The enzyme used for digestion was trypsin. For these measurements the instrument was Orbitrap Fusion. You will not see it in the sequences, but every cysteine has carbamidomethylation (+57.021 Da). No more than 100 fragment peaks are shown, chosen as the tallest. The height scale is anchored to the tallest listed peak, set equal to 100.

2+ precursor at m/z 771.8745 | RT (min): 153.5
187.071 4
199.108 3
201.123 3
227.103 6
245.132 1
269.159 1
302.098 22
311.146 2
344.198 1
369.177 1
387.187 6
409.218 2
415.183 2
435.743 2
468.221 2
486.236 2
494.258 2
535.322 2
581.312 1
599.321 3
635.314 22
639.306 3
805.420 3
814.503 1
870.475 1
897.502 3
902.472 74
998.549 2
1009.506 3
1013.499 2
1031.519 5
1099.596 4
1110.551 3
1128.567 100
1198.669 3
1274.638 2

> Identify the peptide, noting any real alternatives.
1. GEDIPEPGIPESFR (confidence 0.99)

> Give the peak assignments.
| m/z | ion |
|---|---|
| 187.071 | b2 |
| 199.108 | PE-CO internal |
| 227.103 | PE internal |
| 302.098 | b3 |
| 387.187 | a4 |
| 409.218 | y3 |
| 415.183 | b4 |
| 494.258 | PEPGI internal |
| 635.314 | y5 |
| 805.420 | y7 |
| 902.472 | y8 |
| 1013.499 | y9-H2O |
| 1031.519 | y9 |
| 1110.551 | y10-H2O |
| 1128.567 | y10 |

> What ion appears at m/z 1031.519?
That's y9 at m/z 1031.519, in other words the last 9 residues (EPGIPESFR), charge 1+.

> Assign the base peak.
m/z 1128.567 = y10; the last 10 residues (PEPGIPESFR), charge 1+.